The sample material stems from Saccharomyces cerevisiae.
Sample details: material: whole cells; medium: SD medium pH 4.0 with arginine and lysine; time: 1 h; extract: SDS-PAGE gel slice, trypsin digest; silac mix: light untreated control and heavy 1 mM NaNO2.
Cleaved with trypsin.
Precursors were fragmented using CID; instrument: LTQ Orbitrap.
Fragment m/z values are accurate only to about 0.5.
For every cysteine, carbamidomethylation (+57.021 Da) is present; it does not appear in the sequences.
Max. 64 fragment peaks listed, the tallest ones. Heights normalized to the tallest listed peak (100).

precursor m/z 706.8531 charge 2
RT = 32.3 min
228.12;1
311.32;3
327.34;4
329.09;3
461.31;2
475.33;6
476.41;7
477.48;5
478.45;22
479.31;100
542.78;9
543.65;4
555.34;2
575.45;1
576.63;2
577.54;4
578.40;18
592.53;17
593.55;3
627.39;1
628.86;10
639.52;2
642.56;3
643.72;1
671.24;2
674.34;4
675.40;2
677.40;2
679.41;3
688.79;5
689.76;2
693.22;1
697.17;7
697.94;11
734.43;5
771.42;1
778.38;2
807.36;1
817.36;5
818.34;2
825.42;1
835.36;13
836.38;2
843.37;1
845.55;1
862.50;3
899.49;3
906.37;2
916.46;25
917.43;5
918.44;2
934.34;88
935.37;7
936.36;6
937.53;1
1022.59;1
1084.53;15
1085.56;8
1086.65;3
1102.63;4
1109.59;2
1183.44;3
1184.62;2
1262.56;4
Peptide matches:
  GVFSCQGVVPACK(+4) - 0.99
Mods: a SILAC label on K13
Chemical formula: C60H93[2H]4N17O18S2
Theoretical neutral mass: 1411.6890 Da
Error: +1.9 ppm
Explained intensity: 66%
Backbone bonds with an ion: 8 of 12
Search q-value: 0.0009
Taxon: Saccharomyces cerevisiae
Stretches of unproven order: G1-V2, F3-C5, P10-A11
Peak identities:
228.12;1 none
311.32;3 y2
327.34;4 none
329.09;3 none
461.31;2 none
475.33;6 none
476.41;7 none
477.48;5 none
478.45;22 none
479.31;100 y4
542.78;9 none
543.65;4 none
555.34;2 none
575.45;1 none
576.63;2 none
577.54;4 none
578.40;18 y5
592.53;17 none
593.55;3 none
627.39;1 none
628.86;10 y11^2+
639.52;2 none
642.56;3 none
643.72;1 none
671.24;2 none
674.34;4 none
675.40;2 none
677.40;2 y6
679.41;3 b6
688.79;5 none
689.76;2 none
693.22;1 none
697.17;7 none
697.94;11 prec-H2O^2+
734.43;5 y7
771.42;1 none
778.38;2 none
807.36;1 none
817.36;5 b8-H2O
818.34;2 none
825.42;1 none
835.36;13 b8
836.38;2 b8 iso1
843.37;1 none
845.55;1 none
862.50;3 y8
899.49;3 none
906.37;2 a9
916.46;25 b9-H2O
917.43;5 none
918.44;2 none
934.34;88 b9
935.37;7 b9 iso1
936.36;6 none
937.53;1 none
1022.59;1 none
1084.53;15 b11-H2O
1085.56;8 none
1086.65;3 none
1102.63;4 b11
1109.59;2 none
1183.44;3 none
1184.62;2 none
1262.56;4 b12